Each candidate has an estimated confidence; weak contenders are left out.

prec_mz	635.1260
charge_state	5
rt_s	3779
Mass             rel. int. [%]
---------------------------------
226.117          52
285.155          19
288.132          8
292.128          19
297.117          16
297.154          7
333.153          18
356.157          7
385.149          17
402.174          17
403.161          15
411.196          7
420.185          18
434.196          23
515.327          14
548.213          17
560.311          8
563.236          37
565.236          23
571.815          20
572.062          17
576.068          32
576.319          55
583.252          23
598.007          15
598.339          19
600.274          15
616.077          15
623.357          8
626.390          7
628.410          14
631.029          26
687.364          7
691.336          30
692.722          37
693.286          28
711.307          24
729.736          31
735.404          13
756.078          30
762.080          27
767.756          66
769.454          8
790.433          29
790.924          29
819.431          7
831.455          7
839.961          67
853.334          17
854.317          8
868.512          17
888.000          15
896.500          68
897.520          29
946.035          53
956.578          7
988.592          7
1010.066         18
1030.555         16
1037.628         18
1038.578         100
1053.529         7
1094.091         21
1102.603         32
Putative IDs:
#1 QGFSYQC[Carbamidomethyl]PQGQVIVAVRSIFSKKEGSDR | firm, 99%
PTMs: carbamidomethylation on C7
Formula: C138H219N41O43S
Error: +0.2 ppm
Cleavages seen: 17 of 27
Protein match: Dermatopontin (DPT, Q07507)
Residues: 44-71
Protein's organism: Homo sapiens
Order not fixed by the main ion series: Q1-F3, A15-I19, F20-S21, G25-R28
Assigned peaks: 226.117 -> int PQ, 285.155 -> int GQV, 292.128 -> int YQ, 333.153 -> b3, 402.174 -> b4-H2O, 403.161 -> b4-NH3, 411.196 -> int PQGQ, 420.185 -> b4, 434.196 -> y4, 560.311 -> y15 3+, 563.236 -> y5, 565.236 -> b5-H2O, 583.252 -> b5, 598.007 -> y16 3+, 598.339 -> y16 3+ isotope, 631.029 -> y17 3+, 691.336 -> y6, 692.722 -> y19 3+, 693.286 -> b6-H2O, 711.307 -> b6, 735.404 -> y20 3+, 767.756 -> y21 3+, 790.433 -> y14 2+, 819.431 -> y7, 831.455 -> y15-NH3 2+, 839.961 -> y15 2+, 853.334 -> b7-H2O, 854.317 -> b7-NH3, 888.000 -> y16-NH3 2+, 896.500 -> y16 2+, 946.035 -> y17 2+, 1010.066 -> y18 2+, 1038.578 -> y19 2+, 1053.529 -> y9, 1094.091 -> y20-NH3 2+, 1102.603 -> y20 2+

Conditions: The sample derives from Homo sapiens. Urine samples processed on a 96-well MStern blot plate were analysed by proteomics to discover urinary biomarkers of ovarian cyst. Conditions of this sample: material: urine; method: MStern blot, Q Exactive, 75 min gradient, DDA. Digestion of the proteins employed trypsin. Fragmentation was carried out by HCD.